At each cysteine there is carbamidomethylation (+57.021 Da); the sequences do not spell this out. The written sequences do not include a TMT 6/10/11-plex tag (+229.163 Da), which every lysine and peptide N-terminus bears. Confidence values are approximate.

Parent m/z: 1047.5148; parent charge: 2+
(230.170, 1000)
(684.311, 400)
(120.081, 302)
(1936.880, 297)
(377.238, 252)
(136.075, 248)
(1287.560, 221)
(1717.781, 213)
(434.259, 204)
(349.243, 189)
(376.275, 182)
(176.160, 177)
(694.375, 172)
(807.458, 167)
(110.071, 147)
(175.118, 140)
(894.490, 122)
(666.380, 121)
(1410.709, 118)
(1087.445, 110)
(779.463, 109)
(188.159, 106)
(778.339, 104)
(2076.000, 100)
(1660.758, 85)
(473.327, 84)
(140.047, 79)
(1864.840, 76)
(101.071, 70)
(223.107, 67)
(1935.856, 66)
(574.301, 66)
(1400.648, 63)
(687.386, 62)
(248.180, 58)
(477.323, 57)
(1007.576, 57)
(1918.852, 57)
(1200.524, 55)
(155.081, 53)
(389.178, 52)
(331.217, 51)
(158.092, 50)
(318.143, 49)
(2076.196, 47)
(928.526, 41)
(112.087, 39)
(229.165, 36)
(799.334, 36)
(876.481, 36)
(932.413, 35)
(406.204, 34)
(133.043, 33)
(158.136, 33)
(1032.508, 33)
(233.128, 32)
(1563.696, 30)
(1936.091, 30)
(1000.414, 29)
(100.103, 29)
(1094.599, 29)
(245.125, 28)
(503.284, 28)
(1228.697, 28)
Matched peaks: tag ion = 230.17, y6 = 684.31, F immonium = 120.08, b1 = 377.24, Y immonium = 136.08, y12 = 1287.56, y16 = 1717.78, b2 = 434.26, a1 = 349.24, b4 = 694.38, b5 = 807.46, y1 = 175.12, b6 = 894.49, a4 = 666.38, b11 = 1410.71, y10 = 1087.45, a5 = 779.46, y15 = 1660.76, y13 = 1400.65, b7 = 1007.58, y11 = 1200.52, int(GP) = 155.08, y4-NH3 = 389.18, y1-NH3 = 158.09, int(GPY) = 318.14, R-NH3 immonium = 112.09, y7 = 799.33, b6-H2O = 876.48, y4 = 406.20, y14 = 1563.70, y9 = 1000.41, b8 = 1094.60, y2-NH3 = 245.13
Interpretation: FGPYISISSNDFMSGSR
Probability correct: 0.99
Molecular formula: C90[13C]4H141N22[15N]O29S; Theoretical neutral mass: 2093.0091 Da; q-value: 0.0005; Neutral mass: 2093.015 Da; Order taken from the database: S9-N10, F12-M13, S14-S16

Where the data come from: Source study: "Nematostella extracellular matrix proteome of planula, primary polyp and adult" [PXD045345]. The sample is from Nematostella vectensis. Sample details: material: decellularized mesoglea (extracellular matrix). The digestion used trypsin. Run on Q Exactive.